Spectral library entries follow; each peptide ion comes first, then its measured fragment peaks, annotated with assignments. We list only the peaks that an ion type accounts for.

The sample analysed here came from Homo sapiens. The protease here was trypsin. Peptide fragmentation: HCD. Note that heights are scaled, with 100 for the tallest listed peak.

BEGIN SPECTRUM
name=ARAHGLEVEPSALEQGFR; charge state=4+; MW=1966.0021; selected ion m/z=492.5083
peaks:
120.081/8.2 [F immonium]
157.097/5.5 [internal-PS-28]
158.092/5.3 [y1-17]
167.082/19.1 [internal-PS-18]
175.119/20.4 [y1]
185.092/7.5 [internal-PS]
215.139/8.2 [internal-LE-28]
229.118/4.9 [internal-EV]
238.119/17.5 [internal-PSA-18]
243.134/11.1 [internal-LE]
256.129/8.5 [internal-PSA]
303.677/5.6 [b6^2+]
322.188/8.2 [y2]
362.183/4.4 [y3-17]
368.199/52.6 [b7^2+]
375.201/4.3 [y6^2+]
379.209/50.1 [y3]
417.733/36.9 [b8^2+]
436.241/8.7 [b4]
482.254/100.0 [b9^2+]
489.257/8.1 [y4-18]
490.241/21.8 [y4-17]
507.268/83.8 [y4]
530.781/13.5 [b10^2+]
565.291/48.7 [b11-18^2+]
574.296/20.9 [b11^2+]
600.810/34.7 [b12-18^2+]
606.348/10.7 [b6]
609.815/25.5 [b12^2+]
618.299/25.4 [y5-18]
636.310/96.9 [y5]
666.353/5.6 [b13^2+]
735.390/26.9 [b7]
749.393/29.2 [y6]
806.464/4.2 [a8]
820.430/11.4 [y7]
834.460/24.0 [b8]
907.461/4.6 [y8]
935.505/6.1 [a9]
963.501/66.6 [b9]
1218.622/4.3 [b12]
END SPECTRUM
Probability correct: 0.99